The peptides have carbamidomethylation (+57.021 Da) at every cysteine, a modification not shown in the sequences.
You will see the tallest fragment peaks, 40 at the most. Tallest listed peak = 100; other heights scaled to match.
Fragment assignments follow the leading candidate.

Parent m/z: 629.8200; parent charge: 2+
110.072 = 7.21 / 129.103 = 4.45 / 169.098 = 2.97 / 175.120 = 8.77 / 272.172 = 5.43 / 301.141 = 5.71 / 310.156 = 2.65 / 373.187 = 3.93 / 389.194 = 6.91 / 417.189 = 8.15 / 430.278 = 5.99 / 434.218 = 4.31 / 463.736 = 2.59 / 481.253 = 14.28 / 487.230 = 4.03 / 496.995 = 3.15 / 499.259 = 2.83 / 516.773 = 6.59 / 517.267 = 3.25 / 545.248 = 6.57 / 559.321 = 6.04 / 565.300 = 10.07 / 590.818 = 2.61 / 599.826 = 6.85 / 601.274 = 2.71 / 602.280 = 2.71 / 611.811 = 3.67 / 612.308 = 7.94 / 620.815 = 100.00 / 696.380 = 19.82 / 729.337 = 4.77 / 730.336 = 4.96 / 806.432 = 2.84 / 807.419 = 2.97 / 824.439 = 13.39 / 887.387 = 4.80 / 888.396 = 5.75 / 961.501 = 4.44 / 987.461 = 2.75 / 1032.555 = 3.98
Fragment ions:
175.120  y(1)
430.278  y(4)
559.321  y(5)
696.380  y(6)
824.439  y(7)
961.501  y(8)
481.253  y(8)++
516.773  y(9)++
565.300  y(10)++
806.432  y(7)-H2O
807.419  y(7)-NH3
417.189  b(4)-H2O
545.248  b(5)-H2O
620.815  p-H2O++
169.098  internal PA
434.218  internal PAHQ
110.072  imm. H
Sequence: EPAHQHEAALR
ID confidence: high
Chemical formula: C53H83N19O17
Calculated monoisotopic mass: 1257.6214 Da
Matched intensity: 70%
Protein: Mediator of RNA polymerase II transcription subunit 26 (MED26, O95402)
Residues: 85-95
Organism: Homo sapiens

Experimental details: Material from Homo sapiens was analysed. The fragments were produced by HCD.